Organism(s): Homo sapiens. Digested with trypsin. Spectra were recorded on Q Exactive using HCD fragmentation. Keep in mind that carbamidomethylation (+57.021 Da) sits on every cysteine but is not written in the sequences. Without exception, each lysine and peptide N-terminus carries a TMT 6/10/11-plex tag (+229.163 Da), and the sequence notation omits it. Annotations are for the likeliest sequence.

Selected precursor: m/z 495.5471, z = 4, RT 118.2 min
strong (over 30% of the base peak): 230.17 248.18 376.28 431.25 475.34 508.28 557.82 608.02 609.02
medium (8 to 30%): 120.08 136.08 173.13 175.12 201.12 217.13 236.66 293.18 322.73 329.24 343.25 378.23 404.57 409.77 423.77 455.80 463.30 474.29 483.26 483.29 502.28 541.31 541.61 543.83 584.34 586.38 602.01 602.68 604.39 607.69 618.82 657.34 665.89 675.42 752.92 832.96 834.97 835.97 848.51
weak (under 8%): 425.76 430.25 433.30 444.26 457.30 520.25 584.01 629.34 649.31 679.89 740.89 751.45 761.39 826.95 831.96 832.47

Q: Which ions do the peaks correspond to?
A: {"376.28": "y1 +K", "475.34": "y2 +V", "604.39": "y3 +E", "751.45": "y4 +F", "848.51": "y5 +P", "322.73": "b2++ +GK", "423.77": "b3++ +W(+15.99)", "752.92": "b8++", "502.28": "b8+++", "586.38": "y3-H2O", "557.82": "b5-NH3++", "679.89": "b7-NH3++", "120.08": "F immonium", "230.17": "tag ion"}

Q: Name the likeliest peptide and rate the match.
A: GKW(+15.99)ERPFEVK, probability 0.85; alternatively GKWERP(+15.99)FEVK, probability 0.05

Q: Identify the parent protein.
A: Alpha-1-antitrypsin (SERPINA1, P01009), residues 216 to 225.

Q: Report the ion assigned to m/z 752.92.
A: m/z: 752.92 | Ion: b8++ | Description: the first 8 residues (GKWERPFE), charge 2+